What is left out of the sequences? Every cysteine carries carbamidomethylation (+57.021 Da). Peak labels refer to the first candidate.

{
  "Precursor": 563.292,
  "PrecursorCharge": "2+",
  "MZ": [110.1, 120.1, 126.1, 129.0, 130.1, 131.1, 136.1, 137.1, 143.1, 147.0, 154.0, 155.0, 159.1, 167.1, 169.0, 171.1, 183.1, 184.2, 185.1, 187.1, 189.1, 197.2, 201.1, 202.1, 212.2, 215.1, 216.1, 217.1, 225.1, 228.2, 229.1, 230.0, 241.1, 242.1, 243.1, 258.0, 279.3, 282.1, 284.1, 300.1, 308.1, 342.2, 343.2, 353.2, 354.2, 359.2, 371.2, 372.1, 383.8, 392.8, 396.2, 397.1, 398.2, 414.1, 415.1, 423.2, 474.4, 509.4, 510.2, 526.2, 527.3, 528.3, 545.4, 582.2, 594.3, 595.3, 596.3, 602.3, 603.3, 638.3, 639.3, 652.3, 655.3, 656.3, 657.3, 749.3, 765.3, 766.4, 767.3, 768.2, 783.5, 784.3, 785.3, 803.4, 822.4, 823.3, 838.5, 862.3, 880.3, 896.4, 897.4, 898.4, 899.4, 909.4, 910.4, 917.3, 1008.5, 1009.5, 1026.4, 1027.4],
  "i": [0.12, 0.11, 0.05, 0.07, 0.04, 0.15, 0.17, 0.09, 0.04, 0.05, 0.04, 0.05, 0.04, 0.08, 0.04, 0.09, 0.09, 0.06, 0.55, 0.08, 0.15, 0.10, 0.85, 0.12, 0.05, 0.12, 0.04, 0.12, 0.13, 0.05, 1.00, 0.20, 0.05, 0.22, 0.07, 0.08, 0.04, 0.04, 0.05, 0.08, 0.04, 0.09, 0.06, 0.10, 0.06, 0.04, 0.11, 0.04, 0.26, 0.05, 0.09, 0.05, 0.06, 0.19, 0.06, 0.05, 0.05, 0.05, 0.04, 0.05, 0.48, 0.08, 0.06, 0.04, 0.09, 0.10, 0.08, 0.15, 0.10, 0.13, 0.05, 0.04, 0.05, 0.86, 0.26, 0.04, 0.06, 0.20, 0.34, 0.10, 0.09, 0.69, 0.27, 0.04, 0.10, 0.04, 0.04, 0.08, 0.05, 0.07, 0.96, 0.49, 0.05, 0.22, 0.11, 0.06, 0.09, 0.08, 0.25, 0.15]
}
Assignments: {"167.1": "y1-18", "185.1": "y1", "201.1": "a2", "229.1": "b2", "282.1": "y2-18", "300.1": "y2", "342.2": "b3", "396.2": "y3-18", "414.1": "y3", "415.1": "y3 13C", "527.3": "y4", "528.3": "y4 13C", "582.2": "b5-17", "638.3": "y5-18", "656.3": "y5", "657.3": "y5 13C", "767.3": "y6-17", "768.2": "y6-17 13C", "784.3": "y6", "785.3": "y6 13C", "897.4": "y7", "898.4": "y7 13C", "1008.5": "y8-18", "1026.4": "y8", "1027.4": "y8 13C"}
Putative peptide: VELQELNDR(+10.01) - 99%
Chemical formula: C40[13C]6H78N10[15N]4O18; Monoisotopic mass: 1124.5701 Da; Backbone bonds with an ion: 8 of 8; Neutral mass: 1124.569 Da; Residues the ladder does not order: none

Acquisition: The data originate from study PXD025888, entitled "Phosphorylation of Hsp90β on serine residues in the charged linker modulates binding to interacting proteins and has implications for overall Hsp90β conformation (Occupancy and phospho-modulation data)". Source species: Homo sapiens. Analysis was carried out on Orbitrap Fusion. Expect fragment mass errors of up to 0.5 m/z.